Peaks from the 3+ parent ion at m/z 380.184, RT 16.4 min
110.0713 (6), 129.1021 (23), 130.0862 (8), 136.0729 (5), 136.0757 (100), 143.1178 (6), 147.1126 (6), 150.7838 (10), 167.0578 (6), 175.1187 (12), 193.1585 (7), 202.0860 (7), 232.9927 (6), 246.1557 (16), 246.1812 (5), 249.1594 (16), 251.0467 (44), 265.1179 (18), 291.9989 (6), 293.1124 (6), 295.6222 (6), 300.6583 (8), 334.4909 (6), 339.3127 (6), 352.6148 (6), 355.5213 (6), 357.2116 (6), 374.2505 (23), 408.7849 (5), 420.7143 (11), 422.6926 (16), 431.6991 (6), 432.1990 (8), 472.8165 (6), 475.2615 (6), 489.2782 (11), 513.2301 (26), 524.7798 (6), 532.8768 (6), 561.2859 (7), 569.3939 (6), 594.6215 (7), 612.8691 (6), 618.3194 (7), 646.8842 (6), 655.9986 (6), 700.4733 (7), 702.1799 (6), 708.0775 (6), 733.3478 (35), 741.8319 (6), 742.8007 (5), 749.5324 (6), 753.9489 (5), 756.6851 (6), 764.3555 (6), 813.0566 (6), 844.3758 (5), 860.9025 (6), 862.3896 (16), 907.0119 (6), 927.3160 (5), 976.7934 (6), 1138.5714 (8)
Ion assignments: 175.1187 y1, 246.1557 y2, 374.2505 y3, 489.2782 y4, 618.3194 y5, 733.3478 y6, 862.3896 y7, 431.6991 y7(2+), 513.2301 y8(2+), 300.6583 y5-H2O(2+), 844.3758 y7-H2O, 422.6926 y7-H2O(2+), 249.1594 a2, 265.1179 YE-CO internal, 293.1124 YE internal, 136.0757 Imm-Y
Putative IDs:
1) IYEDEDKAR	confident, 99%
PTMs: none; Elemental formula: C48H75N13O19; Calculated mass: 1137.5302 Da; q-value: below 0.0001; Species: Chlamydomonas reinhardtii; Order taken from the database: none

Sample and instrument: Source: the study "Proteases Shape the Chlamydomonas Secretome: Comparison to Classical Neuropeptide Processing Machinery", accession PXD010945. The sample was sourced from Chlamydomonas reinhardtii. Recorded for this sample: material: soluble secretome of mating gametes; extract: SDS-PAGE gel slice, tryptic digest. The protease here was trypsin. What were the spectra measured on? Orbitrap Fusion.